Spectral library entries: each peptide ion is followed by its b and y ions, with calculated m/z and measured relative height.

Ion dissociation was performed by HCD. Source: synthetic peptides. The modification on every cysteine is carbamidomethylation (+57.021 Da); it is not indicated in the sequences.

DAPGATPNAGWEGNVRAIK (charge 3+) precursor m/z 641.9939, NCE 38
147.113 33 y1
187.071 13 b2
260.197 8 y2
331.234 5 y3
341.146 4 b4
379.238 6 y7(2+)
443.759 5 y8(2+)
487.335 13 y4
536.799 6 y9(2+)
565.309 11 y10(2+)
586.404 6 y5
600.828 10 y11(2+)
610.283 3 b7
657.849 13 y12(2+)
700.446 12 y6
706.376 69 y13(2+)
756.900 15 y14(2+)
757.468 100 y7
820.929 12 y16(2+)
886.510 83 y8
1072.590 35 y9
1129.611 55 y10
1200.648 28 y11
1314.691 16 y12
1411.744 26 y13

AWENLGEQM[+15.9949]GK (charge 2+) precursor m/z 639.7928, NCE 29
147.113 3 y1
204.134 10 y2
258.124 98 b2
351.170 14 y3
387.166 13 b3
479.228 14 y4
501.209 12 b4
604.274 7 y10(2+)
608.271 13 y5
614.293 14 b5
665.292 100 y6
671.315 2 b6
778.376 25 y7
800.357 4 b7
892.419 52 y8
1021.462 62 y9
1075.451 2 b9

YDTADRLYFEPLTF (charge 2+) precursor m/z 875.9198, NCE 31
166.086 17 y1
267.134 75 y2
279.098 9 b2
380.145 3 b3
380.218 2 y3
477.271 42 y4
499.733 3 b8(2+)
573.267 3 b9(2+)
606.313 3 y5
637.788 3 b10(2+)
686.314 12 b11(2+)
722.310 7 b6
793.380 3 b13(2+)
794.388 1 y13(2+)
835.394 10 b7
998.458 25 b8
1145.526 20 b9
1274.569 100 b10
1484.706 17 b12

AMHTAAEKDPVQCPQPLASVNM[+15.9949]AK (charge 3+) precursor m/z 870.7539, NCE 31
147.113 8 y1
340.144 52 b3
365.185 6 y3
425.229 5 y8(2+)
441.191 27 b4
473.755 9 y9(2+)
478.219 5 b9(2+)
479.228 18 y4
512.229 18 b5
526.745 5 b10(2+)
576.279 8 b11(2+)
578.297 12 y5
583.266 19 b6
586.311 6 y11(2+)
640.309 13 b12(2+)
665.329 23 y6
666.326 14 y12(2+)
720.324 21 b13(2+)
736.366 25 y7
828.416 25 y15(2+)
832.880 9 b15(2+)
840.403 10 b8
849.450 13 y8
946.503 100 y9
949.977 5 y17(2+)
955.430 26 b9
1052.483 6 b10
1136.059 8 y21(2+)
1151.551 16 b11
1171.614 45 y11
1279.610 13 b12
1331.645 12 y12
1439.641 9 b13

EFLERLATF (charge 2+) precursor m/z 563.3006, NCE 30
166.086 78 y1
267.134 64 y2
277.118 27 b2
519.245 5 b4
607.356 20 y5
675.346 5 b5
736.399 45 y6
788.430 9 b6
849.483 100 y7
859.467 32 b7
960.515 20 b8

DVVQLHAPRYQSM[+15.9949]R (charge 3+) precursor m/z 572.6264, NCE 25
215.103 46 b2
314.171 14 b3
442.230 11 b4
477.235 20 y7(2+)
512.753 39 y8(2+)
555.314 7 b5
581.283 80 y9(2+)
637.825 61 y10(2+)
692.373 9 b6
701.854 100 y11(2+)
751.388 88 y12(2+)
763.410 5 b7

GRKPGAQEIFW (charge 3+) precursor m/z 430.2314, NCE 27
205.097 85 y1
214.130 6 b2
284.172 2 b6(2+)
342.225 3 b3
348.201 10 b7(2+)
352.166 21 y2
412.722 83 b8(2+)
469.264 100 b9(2+)
496.299 2 b5
542.799 43 b10(2+)
567.336 8 b6
695.395 6 b7
824.437 17 b8
937.521 8 b9